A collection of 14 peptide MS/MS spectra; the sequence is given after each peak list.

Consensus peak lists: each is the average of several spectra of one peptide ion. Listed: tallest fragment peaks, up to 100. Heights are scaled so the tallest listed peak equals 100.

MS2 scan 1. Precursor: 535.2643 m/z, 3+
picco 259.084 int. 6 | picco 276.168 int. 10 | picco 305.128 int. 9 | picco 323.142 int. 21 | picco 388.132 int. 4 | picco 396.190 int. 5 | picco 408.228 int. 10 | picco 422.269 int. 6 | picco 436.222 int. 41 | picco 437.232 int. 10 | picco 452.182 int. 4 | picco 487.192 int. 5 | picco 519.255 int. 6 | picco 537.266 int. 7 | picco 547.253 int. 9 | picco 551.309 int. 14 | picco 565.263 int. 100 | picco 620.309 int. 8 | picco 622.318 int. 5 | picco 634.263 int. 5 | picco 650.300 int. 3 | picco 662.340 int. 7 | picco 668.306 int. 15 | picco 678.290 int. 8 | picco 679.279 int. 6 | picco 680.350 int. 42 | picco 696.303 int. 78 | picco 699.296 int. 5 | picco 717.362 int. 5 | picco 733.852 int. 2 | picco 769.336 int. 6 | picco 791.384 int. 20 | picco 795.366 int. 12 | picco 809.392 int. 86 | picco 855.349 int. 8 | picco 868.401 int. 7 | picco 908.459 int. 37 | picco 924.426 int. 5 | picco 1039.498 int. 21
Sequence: HANIEMVEEEFKK (confidence 99%)
Elemental formula: C70H110N18O23S; Bond coverage: 9 of 12
Peak identities: 422.269 -> y3 | 551.309 -> y4 | 680.350 -> y5 | 809.392 -> y6 | 908.459 -> y7 | 1039.498 -> y8 | 733.852 -> y12^2+ | 323.142 -> b3 | 436.222 -> b4 | 565.263 -> b5 | 696.303 -> b6 | 795.366 -> b7 | 662.340 -> y5-18 | 791.384 -> y6-18 | 396.190 -> y6-18^2+ | 305.128 -> b3-18 | 547.253 -> b5-18 | 678.290 -> b6-18 | 679.279 -> b6-17 | 408.228 -> a4 | 537.266 -> a5 | 668.306 -> a6 | 259.084 -> EE internal | 276.168 -> FK internal | 388.132 -> EEE internal | 487.192 -> VEEE internal | 437.232 -> b4 13C

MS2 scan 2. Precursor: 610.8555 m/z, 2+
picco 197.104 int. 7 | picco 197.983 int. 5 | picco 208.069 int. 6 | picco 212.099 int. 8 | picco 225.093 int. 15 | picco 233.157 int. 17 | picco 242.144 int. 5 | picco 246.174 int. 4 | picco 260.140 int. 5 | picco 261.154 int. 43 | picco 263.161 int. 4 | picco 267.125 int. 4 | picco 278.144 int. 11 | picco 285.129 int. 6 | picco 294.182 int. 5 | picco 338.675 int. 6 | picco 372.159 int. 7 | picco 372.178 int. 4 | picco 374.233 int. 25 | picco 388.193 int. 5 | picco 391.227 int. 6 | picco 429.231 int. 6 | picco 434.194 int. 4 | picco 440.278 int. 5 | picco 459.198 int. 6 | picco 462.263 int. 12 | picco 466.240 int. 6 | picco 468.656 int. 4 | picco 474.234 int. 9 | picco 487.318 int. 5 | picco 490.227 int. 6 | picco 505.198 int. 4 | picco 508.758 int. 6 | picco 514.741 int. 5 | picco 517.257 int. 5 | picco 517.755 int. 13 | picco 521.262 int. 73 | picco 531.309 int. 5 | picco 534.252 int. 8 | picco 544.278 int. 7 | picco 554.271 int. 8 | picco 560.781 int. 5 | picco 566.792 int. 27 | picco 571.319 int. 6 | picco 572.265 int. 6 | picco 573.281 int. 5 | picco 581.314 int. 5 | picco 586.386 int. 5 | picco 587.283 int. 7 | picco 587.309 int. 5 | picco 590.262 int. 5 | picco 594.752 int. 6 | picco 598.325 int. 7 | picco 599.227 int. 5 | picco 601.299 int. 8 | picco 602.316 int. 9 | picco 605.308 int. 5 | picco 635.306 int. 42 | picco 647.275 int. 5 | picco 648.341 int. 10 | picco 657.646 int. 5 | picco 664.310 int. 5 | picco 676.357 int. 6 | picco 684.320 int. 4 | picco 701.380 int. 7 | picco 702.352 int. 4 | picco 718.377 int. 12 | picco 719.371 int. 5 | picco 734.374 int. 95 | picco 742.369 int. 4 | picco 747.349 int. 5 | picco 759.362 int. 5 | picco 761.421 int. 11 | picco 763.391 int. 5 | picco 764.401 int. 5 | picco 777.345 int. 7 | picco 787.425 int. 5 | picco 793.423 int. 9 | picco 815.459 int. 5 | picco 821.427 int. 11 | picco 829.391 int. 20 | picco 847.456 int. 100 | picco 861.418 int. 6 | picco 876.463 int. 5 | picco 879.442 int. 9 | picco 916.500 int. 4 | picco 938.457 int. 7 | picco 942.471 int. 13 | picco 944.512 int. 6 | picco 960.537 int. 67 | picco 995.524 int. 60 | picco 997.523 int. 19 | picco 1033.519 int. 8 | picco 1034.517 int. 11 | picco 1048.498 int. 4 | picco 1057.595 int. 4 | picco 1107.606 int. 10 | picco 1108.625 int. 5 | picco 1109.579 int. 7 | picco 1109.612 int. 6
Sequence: LFIIVNPYGGK (confidence 99%)
Elemental formula: C60H93N13O14; Bond coverage: 7 of 10
Peak identities: 521.262 -> y5 | 635.306 -> y6 | 734.374 -> y7 | 847.456 -> y8 | 1107.606 -> y10 | 261.154 -> b2 | 374.233 -> b3 | 487.318 -> b4 | 586.386 -> b5 | 960.537 -> b8 | 233.157 -> a2 | 602.316 -> prec-17^2+ | 212.099 -> NP internal | 440.278 -> IIVN internal | 474.234 -> VNPY internal | 1108.625 -> y10 13C | 1109.612 -> y10 13C2

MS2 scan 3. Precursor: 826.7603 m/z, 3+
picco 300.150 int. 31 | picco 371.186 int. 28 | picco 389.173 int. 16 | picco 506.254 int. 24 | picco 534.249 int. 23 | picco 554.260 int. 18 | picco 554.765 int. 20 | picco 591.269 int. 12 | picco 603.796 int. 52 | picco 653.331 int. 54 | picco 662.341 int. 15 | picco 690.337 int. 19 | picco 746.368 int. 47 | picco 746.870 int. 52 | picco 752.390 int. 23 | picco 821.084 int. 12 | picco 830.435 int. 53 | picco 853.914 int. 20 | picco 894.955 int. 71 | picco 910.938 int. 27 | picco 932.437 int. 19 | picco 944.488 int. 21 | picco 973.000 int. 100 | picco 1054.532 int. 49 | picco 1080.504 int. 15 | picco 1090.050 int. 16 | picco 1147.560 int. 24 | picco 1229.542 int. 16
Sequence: LADAYGVEGVYTLDFPERPPLR (confidence 90%)
Elemental formula: C114H172N28O34; Bond coverage: 8 of 21
Peak identities: 752.390 -> y12^2+ | 830.435 -> y14^2+ | 894.955 -> y15^2+ | 944.488 -> y16^2+ | 973.000 -> y17^2+ | 1054.532 -> y18^2+ | 1090.050 -> y19^2+ | 1147.560 -> y20^2+ | 300.150 -> b3 | 371.186 -> b4 | 534.249 -> b5 | 591.269 -> b6 | 690.337 -> b7 | 662.341 -> y11-17^2+ | 506.254 -> a5

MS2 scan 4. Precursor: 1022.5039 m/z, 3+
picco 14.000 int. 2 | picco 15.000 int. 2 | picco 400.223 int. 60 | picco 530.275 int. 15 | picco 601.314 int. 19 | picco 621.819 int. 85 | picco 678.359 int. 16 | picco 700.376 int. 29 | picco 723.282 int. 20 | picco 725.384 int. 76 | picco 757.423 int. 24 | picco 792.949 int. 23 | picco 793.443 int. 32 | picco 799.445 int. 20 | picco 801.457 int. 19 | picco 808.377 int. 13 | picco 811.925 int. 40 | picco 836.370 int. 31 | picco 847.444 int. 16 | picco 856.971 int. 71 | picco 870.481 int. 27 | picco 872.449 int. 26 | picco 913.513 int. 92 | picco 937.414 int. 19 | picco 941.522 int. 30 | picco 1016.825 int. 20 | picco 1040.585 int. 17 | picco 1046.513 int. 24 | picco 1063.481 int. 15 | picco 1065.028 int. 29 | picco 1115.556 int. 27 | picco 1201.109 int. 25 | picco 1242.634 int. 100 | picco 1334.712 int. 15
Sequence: LGFGC[Carbamidomethyl]MGLTGTYNAPLGDEAVAAVVAHAFR (confidence 90%)
Elemental formula: C136H209N37O40S2; Bond coverage: 13 of 29
Peak identities: 530.275 -> y4 | 601.314 -> y5 | 700.376 -> y6 | 799.445 -> y7 | 400.223 -> y7^2+ | 870.481 -> y8 | 941.522 -> y9 | 1040.585 -> y10 | 678.359 -> y13^2+ | 811.925 -> y16^2+ | 847.444 -> y17^2+ | 1065.028 -> y21^2+ | 1115.556 -> y22^2+ | 723.282 -> b7 | 836.370 -> b8 | 937.414 -> b9 | 808.377 -> a8 | 1016.825 -> prec-17^3+

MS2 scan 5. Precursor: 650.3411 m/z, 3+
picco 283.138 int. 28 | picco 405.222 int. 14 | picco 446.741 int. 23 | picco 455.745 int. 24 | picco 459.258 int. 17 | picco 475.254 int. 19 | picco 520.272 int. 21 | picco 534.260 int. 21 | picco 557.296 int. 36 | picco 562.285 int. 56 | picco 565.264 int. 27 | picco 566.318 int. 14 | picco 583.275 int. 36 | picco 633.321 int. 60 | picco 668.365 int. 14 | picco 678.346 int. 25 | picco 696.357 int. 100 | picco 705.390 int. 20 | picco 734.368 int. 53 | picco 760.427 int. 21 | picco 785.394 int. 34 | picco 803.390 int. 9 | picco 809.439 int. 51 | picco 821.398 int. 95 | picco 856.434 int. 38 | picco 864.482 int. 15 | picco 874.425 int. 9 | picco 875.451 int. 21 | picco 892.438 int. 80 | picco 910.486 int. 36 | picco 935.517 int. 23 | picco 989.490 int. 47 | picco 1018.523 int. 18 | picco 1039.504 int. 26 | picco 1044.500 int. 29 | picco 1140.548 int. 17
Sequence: HGVTSTLITFASTASATQR (confidence 99%)
Elemental formula: C83H137N25O29; Bond coverage: 10 of 18
Peak identities: 475.254 -> y4 | 562.285 -> y5 | 633.321 -> y6 | 734.368 -> y7 | 821.398 -> y8 | 892.438 -> y9 | 1039.504 -> y10 | 1140.548 -> y11 | 583.275 -> b6 | 696.357 -> b7 | 809.439 -> b8 | 405.222 -> b8^2+ | 910.486 -> b9 | 455.745 -> b9^2+ | 803.390 -> y8-18 | 874.425 -> y9-18 | 565.264 -> b6-18 | 283.138 -> b6-18^2+ | 678.346 -> b7-18 | 446.741 -> b9-18^2+ | 668.365 -> a7

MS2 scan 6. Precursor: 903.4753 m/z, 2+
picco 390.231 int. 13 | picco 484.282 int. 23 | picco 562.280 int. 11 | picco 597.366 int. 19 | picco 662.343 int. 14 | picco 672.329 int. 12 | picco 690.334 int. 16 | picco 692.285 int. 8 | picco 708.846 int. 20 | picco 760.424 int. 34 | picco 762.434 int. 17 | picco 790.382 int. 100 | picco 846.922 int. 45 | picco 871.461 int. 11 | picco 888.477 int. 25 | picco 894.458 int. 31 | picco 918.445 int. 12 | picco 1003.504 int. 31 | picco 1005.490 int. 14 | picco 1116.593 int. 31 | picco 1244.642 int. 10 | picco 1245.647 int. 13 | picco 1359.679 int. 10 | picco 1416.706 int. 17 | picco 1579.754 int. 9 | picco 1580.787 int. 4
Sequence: ILYGDGALDQYLSHIK (confidence 99%)
Elemental formula: C83H128N20O25; Bond coverage: 11 of 15
Peak identities: 484.282 -> y4 | 597.366 -> y5 | 760.424 -> y6 | 888.477 -> y7 | 1003.504 -> y8 | 1116.593 -> y9 | 1244.642 -> y11 | 1359.679 -> y12 | 1416.706 -> y13 | 708.846 -> y13^2+ | 1579.754 -> y14 | 790.382 -> y14^2+ | 846.922 -> y15^2+ | 390.231 -> b3 | 562.280 -> b5 | 690.334 -> b7 | 918.445 -> b9 | 871.461 -> y7-17 | 672.329 -> b7-18 | 662.343 -> a7 | 894.458 -> prec-18^2+ | 1245.647 -> y11 13C

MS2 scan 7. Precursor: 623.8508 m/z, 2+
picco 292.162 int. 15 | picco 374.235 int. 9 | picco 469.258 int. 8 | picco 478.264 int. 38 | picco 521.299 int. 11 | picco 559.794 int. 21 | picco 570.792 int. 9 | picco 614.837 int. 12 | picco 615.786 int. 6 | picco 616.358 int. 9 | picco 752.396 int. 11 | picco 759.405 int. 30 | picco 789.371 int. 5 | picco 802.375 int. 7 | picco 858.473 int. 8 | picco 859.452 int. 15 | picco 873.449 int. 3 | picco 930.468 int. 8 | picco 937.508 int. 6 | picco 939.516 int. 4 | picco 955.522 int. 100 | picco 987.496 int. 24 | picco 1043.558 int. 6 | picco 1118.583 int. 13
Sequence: KYPVHTFGLGK (confidence 99%)
Elemental formula: C60H91N15O14; Bond coverage: 8 of 10
Peak identities: 374.235 -> y4 | 521.299 -> y5 | 759.405 -> y7 | 858.473 -> y8 | 955.522 -> y9 | 478.264 -> y9^2+ | 1118.583 -> y10 | 559.794 -> y10^2+ | 292.162 -> b2 | 873.449 -> b7 | 930.468 -> b8 | 1043.558 -> b9 | 937.508 -> y9-18 | 469.258 -> y9-18^2+ | 614.837 -> prec-18^2+

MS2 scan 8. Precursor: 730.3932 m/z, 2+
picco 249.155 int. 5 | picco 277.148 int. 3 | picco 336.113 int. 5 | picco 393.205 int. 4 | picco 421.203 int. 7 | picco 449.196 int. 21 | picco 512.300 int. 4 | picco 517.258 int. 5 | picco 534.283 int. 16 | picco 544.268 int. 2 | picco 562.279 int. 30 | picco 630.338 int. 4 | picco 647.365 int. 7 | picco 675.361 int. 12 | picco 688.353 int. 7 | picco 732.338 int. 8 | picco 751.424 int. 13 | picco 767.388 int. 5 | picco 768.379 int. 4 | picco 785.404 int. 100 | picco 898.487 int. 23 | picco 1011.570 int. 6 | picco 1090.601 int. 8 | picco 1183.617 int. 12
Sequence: IYGDIIPPTLSDR (confidence 90%)
Elemental formula: C66H106N16O21; Bond coverage: 5 of 12
Peak identities: 688.353 -> y6 | 785.404 -> y7 | 393.205 -> y7^2+ | 898.487 -> y8 | 1011.570 -> y9 | 1183.617 -> y11 | 277.148 -> b2 | 449.196 -> b4 | 562.279 -> b5 | 675.361 -> b6 | 767.388 -> y7-18 | 768.379 -> y7-17 | 544.268 -> b5-18 | 249.155 -> a2 | 421.203 -> a4 | 534.283 -> a5 | 647.365 -> a6 | 336.113 -> YGD internal

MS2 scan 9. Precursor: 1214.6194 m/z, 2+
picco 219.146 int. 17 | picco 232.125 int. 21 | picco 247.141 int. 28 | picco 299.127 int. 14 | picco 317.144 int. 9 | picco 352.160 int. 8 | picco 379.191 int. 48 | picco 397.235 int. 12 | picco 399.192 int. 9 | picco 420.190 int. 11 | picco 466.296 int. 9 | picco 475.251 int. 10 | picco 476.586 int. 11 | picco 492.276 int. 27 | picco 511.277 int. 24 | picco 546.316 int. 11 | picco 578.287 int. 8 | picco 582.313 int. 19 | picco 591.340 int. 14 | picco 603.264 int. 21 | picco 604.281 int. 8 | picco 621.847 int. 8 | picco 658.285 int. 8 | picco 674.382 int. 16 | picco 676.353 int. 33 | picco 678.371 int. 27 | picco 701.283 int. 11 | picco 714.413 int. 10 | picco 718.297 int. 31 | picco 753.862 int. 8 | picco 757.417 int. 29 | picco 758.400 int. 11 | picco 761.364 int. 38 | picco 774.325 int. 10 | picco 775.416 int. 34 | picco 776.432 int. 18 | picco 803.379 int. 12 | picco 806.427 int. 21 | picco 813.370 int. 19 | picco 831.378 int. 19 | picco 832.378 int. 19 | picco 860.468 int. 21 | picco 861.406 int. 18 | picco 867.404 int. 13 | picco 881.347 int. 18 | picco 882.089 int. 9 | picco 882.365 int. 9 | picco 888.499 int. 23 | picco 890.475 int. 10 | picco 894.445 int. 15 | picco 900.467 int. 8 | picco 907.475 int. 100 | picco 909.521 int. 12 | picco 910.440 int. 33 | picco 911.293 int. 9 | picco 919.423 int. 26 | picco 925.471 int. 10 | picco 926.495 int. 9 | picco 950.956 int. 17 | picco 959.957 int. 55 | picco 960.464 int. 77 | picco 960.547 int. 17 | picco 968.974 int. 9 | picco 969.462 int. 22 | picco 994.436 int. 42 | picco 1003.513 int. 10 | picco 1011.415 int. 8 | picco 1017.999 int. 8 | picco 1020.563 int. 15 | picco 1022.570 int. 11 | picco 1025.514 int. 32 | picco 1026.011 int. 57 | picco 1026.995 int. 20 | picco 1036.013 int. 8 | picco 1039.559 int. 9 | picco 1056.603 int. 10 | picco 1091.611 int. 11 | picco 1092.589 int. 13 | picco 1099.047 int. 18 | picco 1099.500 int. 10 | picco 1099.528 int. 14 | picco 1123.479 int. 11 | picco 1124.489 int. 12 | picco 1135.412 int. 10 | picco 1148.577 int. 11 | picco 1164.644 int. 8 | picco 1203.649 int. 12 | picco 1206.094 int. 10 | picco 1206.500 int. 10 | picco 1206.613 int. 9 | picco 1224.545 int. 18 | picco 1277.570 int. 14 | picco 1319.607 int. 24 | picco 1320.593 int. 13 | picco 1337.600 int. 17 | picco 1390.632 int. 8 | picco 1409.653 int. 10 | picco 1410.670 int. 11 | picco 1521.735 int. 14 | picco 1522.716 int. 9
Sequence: LDTLC[Carbamidomethyl]DLYETLAITQSVIFVN (confidence 99%)
Elemental formula: C109H174N24O36S; Bond coverage: 14 of 20; Source protein: Eukaryotic initiation factor 4A (Q41741)
Peak identities: 232.125 -> y2 | 379.191 -> y3 | 492.276 -> y4 | 591.340 -> y5 | 678.371 -> y6 | 806.427 -> y7 | 907.475 -> y8 | 1020.563 -> y9 | 603.264 -> b5 | 718.297 -> b6 | 831.378 -> b7 | 994.436 -> b8 | 1123.479 -> b9 | 1337.600 -> b11 | 1521.735 -> b13 | 475.251 -> y4-17 | 813.370 -> b7-18 | 1206.500 -> b10-18 | 1319.607 -> b11-18 | 1390.632 -> b12-18 | 803.379 -> a7 | 1206.094 -> prec-17^2+ | 299.127 -> TQS-18 internal | 317.144 -> TQS internal | 832.378 -> b7 13C | 1124.489 -> b9 13C | 1206.613 -> prec-17^2+ 13C | 1320.593 -> b11-18 13C | 1522.716 -> b13 13C

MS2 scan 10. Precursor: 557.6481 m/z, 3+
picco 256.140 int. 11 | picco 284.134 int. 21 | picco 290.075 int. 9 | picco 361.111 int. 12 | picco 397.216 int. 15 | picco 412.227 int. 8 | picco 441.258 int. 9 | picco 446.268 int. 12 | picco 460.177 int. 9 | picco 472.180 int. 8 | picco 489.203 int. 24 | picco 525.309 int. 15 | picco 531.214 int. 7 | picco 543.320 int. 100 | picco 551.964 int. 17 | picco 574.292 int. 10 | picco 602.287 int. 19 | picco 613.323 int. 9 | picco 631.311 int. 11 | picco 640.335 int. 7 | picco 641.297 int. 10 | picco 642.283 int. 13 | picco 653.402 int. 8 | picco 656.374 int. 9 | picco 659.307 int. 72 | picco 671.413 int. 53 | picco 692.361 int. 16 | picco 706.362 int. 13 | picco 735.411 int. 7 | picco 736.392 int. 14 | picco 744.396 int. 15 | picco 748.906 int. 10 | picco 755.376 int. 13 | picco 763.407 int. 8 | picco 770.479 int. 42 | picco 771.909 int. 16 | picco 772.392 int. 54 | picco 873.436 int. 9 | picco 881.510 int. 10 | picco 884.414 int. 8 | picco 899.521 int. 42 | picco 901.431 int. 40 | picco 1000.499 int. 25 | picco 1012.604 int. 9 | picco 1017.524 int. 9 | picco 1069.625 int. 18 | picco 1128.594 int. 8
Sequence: KAC[Carbamidomethyl]ELGLEVKPWIK (confidence 99%)
Elemental formula: C77H127N19O20S; Bond coverage: 12 of 13
Peak identities: 446.268 -> y3 | 543.320 -> y4 | 671.413 -> y5 | 770.479 -> y6 | 899.521 -> y7 | 1012.604 -> y8 | 1069.625 -> y9 | 656.374 -> y11^2+ | 736.392 -> y12^2+ | 771.909 -> y13^2+ | 489.203 -> b4 | 602.287 -> b5 | 659.307 -> b6 | 772.392 -> b7 | 901.431 -> b8 | 1000.499 -> b9 | 1128.594 -> b10 | 613.323 -> b11^2+ | 706.362 -> b12^2+ | 525.309 -> y4-18 | 881.510 -> y7-18 | 441.258 -> y7-18^2+ | 472.180 -> b4-17 | 641.297 -> b6-18 | 642.283 -> b6-17 | 574.292 -> a5 | 631.311 -> a6 | 744.396 -> a7 | 873.436 -> a8 | 551.964 -> prec-17^3+ | 256.140 -> PW-28 internal | 284.134 -> PW internal | 290.075 -> C[Carbamidomethyl]E internal | 361.111 -> AC[Carbamidomethyl]E internal | 397.216 -> PWI internal | 412.227 -> KPW internal | 460.177 -> C[Carbamidomethyl]ELG internal

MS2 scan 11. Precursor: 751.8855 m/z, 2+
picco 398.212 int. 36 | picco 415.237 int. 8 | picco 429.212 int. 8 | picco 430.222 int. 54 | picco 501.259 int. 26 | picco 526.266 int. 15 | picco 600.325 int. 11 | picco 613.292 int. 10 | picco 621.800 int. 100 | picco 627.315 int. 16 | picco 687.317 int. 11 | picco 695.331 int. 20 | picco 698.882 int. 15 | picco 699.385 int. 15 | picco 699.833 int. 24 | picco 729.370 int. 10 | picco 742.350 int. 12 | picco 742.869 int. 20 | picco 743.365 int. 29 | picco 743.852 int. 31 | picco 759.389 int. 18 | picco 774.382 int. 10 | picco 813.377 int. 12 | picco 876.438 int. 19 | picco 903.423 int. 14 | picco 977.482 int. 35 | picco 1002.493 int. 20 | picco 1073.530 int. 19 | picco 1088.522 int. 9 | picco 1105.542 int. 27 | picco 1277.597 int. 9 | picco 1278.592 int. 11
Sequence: IFHQTFEVAPGEK (confidence 99%)
Elemental formula: C70H103N17O20; Bond coverage: 9 of 12
Peak identities: 430.222 -> y4 | 501.259 -> y5 | 600.325 -> y6 | 729.370 -> y7 | 876.438 -> y8 | 977.482 -> y9 | 1105.542 -> y10 | 621.800 -> y11^2+ | 695.331 -> y12^2+ | 398.212 -> b3 | 526.266 -> b4 | 627.315 -> b5 | 774.382 -> b6 | 903.423 -> b7 | 1002.493 -> b8 | 1073.530 -> b9 | 1088.522 -> y10-17 | 613.292 -> y11-17^2+ | 742.869 -> prec-18^2+ | 743.365 -> prec-17^2+

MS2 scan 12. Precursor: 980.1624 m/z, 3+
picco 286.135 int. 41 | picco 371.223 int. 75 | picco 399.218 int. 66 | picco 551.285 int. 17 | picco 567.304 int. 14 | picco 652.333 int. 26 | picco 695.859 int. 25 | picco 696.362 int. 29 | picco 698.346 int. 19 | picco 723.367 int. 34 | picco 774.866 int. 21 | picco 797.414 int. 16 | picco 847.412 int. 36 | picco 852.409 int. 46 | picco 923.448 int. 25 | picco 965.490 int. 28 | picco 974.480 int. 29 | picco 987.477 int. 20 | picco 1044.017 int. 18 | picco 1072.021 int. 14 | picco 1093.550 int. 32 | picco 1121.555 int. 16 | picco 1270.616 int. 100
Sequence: LDGLPAMVQAVHSNDPTVQLEATTQFR (confidence 90%)
Elemental formula: C127H204N36O42S; Bond coverage: 12 of 26
Peak identities: 551.285 -> y4 | 652.333 -> y5 | 723.367 -> y6 | 852.409 -> y7 | 965.490 -> y8 | 1093.550 -> y9 | 695.859 -> y12^2+ | 1270.616 -> y23^2+ | 286.135 -> b3 | 399.218 -> b4 | 567.304 -> b6 | 698.346 -> b7 | 797.414 -> b8 | 774.866 -> b15^2+ | 923.448 -> b18^2+ | 987.477 -> b19^2+ | 1044.017 -> b20^2+ | 371.223 -> a4 | 974.480 -> prec-17^3+ | 696.362 -> y12^2+ 13C

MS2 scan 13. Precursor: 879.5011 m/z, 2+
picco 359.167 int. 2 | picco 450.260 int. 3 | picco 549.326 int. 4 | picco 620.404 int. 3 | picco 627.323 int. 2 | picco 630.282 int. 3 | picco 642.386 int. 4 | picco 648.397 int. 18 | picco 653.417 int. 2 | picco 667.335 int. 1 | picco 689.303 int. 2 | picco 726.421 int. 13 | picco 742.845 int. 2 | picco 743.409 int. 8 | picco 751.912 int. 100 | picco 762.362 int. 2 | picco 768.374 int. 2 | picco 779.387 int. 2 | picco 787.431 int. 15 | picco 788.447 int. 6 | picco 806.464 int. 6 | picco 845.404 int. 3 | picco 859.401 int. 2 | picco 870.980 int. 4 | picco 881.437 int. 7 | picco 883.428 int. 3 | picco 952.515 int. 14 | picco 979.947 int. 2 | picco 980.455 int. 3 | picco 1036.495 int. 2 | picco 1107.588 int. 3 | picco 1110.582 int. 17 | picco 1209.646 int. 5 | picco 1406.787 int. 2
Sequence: LAAPPVVGTPEPPLPFR (confidence 90%)
Elemental formula: C84H132N20O21; Bond coverage: 7 of 16
Peak identities: 726.421 -> y6 | 952.515 -> y8 | 1110.582 -> y10 | 1209.646 -> y11 | 751.912 -> y14^2+ | 787.431 -> y15^2+ | 450.260 -> b5 | 549.326 -> b6 | 648.397 -> b7 | 806.464 -> b9 | 743.409 -> y14-17^2+ | 788.447 -> b9-18 | 620.404 -> a7 | 870.980 -> prec-17^2+

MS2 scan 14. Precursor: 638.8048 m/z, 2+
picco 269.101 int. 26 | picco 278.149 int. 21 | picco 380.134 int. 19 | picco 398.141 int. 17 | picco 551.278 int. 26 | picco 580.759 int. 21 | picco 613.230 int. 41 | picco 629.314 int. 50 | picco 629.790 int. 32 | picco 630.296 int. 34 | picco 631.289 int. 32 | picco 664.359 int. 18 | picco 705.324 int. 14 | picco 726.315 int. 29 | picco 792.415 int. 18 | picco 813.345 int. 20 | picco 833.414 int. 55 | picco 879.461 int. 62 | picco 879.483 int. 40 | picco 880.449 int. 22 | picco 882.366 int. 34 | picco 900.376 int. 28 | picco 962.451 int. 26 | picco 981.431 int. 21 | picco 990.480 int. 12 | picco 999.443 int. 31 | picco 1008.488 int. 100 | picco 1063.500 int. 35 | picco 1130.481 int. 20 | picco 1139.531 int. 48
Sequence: HMESGALSSVMK (confidence 99%)
Elemental formula: C52H89N15O18S2; Bond coverage: 10 of 11
Peak identities: 278.149 -> y2 | 551.278 -> y5 | 664.359 -> y6 | 792.415 -> y8 | 1008.488 -> y10 | 1139.531 -> y11 | 269.101 -> b2 | 398.141 -> b3 | 613.230 -> b6 | 726.315 -> b7 | 813.345 -> b8 | 900.376 -> b9 | 999.443 -> b10 | 1130.481 -> b11 | 990.480 -> y10-18 | 380.134 -> b3-18 | 882.366 -> b9-18 | 981.431 -> b10-18 | 629.790 -> prec-18^2+ | 630.296 -> prec-18^2+ 13C

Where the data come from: The sample analysed here came from Zea mays. Precursor fragmentation: CID.